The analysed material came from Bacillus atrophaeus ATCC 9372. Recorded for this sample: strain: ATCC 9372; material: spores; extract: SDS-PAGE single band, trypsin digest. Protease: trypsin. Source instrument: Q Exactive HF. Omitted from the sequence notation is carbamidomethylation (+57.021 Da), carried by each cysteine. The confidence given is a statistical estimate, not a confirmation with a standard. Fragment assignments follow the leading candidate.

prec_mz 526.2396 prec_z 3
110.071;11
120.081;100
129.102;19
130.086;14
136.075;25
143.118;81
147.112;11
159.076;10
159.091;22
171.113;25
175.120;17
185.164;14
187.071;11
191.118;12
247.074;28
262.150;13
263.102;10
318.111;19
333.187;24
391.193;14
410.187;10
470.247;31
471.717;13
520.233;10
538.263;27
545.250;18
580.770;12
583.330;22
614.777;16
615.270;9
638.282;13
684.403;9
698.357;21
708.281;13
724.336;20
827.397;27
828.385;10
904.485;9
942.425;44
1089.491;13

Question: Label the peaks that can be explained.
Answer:
120.08  imm(F)
143.12  a2
942.43  y8
470.25  y4
247.07  internal-MD
827.40  y7
171.11  b2
333.19  y3
583.33  y5
698.36  y6
318.11  internal-MDA
545.25  y9(2+)
175.12  y1
471.72  y8(2+)
1089.49  y9
638.28  y11(2+)
580.77  y10(2+)
187.07  internal-DA
110.07  imm(H)
520.23  parent-H2O(3+)
159.08  internal-SA
263.10  internal-FD

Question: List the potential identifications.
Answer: {"GIMDAFDEDIHSAR": "99%"}
Further peaks fit a co-eluting peptide: KDEDGYFWFESR (3+), giving y2 262.15, y3 391.19, y4 538.26, b6 708.28, y5 724.34